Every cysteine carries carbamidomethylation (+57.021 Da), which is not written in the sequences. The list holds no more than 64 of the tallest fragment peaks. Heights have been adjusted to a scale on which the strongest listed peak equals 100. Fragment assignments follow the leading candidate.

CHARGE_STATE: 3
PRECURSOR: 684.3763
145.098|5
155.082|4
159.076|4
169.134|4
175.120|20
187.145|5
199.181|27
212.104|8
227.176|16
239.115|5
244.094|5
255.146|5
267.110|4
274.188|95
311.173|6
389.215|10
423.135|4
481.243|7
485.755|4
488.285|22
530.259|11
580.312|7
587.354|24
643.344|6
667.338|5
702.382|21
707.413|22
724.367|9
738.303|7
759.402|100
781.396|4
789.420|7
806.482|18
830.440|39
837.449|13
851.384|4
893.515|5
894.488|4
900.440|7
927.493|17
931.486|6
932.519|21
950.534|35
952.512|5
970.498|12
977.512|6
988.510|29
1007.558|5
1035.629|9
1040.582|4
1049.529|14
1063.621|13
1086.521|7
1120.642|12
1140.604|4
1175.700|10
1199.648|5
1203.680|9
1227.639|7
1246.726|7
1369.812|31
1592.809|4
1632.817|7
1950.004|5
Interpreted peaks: 175.12 y1 +R, 274.19 y2 +V, 389.22 y3 +D, 488.29 y4 +V, 587.35 y5 +V, 702.38 y6 +D, 759.40 y7 +G, 830.44 y8 +A, 931.49 y9 +T, 988.51 y10 +G, 227.18 b2 +II, 707.41 b6, 806.48 b7 +V, 893.52 b8 +S, 950.53 b9 +G, 1063.62 b10 +L, 1120.64 b11 +G, 970.50 y10-H2O, 485.76 y10-H2O^2+, 1140.60 y12-H2O, 1227.64 y13-H2O, 1592.81 y16-H2O, 932.52 b9-H2O, 1203.68 b12-H2O, 199.18 a2, 1035.63 a10, 159.08 internal GT, 239.12 internal TH, 244.09 internal AGD, 267.11 internal HE, 481.24 internal LTHE
Match: IILTHEVSGLGTAGDVVDVR
Confidence in the match: confident
Modifications: none | Cleavages seen: 15 of 19 | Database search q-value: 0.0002 | Protein: Large ribosomal subunit protein bL9 (rplI, A0ABY3Z316) | Residues: 3-22 | Protein's organism: Streptomyces rimosus

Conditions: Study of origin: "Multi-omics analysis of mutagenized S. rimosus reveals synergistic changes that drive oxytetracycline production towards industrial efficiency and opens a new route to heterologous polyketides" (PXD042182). The sample derives from Streptomyces rimosus subsp. rimosus. Experimental condition: material: cells. The digest was prepared with trypsin. Acquisition was done on Q Exactive HF. The peak lists were processed by MaxQuant, which moves fragments of known charge to their 1+ m/z.